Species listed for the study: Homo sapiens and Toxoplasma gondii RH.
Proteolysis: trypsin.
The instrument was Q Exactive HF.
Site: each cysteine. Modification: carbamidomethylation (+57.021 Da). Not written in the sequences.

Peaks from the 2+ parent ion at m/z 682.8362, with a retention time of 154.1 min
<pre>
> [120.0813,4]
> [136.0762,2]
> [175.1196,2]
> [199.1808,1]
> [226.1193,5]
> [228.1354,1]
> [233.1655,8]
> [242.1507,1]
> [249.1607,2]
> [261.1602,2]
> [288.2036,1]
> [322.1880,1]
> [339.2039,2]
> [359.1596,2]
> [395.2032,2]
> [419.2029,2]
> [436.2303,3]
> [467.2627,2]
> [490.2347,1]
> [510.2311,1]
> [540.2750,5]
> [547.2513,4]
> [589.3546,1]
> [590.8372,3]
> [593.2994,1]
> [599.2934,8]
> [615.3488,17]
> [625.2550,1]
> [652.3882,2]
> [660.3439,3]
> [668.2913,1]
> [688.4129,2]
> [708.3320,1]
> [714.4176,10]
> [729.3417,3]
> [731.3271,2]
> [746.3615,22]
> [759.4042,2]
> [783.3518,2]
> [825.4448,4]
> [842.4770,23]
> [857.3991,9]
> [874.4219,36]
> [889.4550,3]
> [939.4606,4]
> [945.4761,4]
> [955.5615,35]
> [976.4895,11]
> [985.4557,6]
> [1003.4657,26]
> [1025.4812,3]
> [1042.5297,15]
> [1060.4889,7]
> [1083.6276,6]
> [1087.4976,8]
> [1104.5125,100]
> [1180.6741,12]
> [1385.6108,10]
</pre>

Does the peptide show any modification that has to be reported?
No modifications to list.

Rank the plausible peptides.
FITEQFYNFR
Match confidence: firm, 99%

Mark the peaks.
120.0813 F immonium; 136.0762 Y immonium; 175.1196 y1+; 233.1655 a2+; 261.1602 b2+; 322.1880 y2+; 359.1596 TEQ internal; 419.2029 y3-NH3+; 436.2303 y3+; 599.2934 y4+; 729.3417 y5-NH3+; 746.3615 y5+; 857.3991 y6-NH3+; 874.4219 y6+; 985.4557 y7-H2O+; 1003.4657 y7+; 1025.4812 b8-H2O+; 1104.5125 y8+
Probably co-isolated: ALPQIQVPTELR, charge 2, m/z 682.90; its peaks: 288.2036 y2+; 615.3488 y5+; 714.4176 y6+; 842.4770 y7+; 955.5615 y8+; 1180.6741 y10+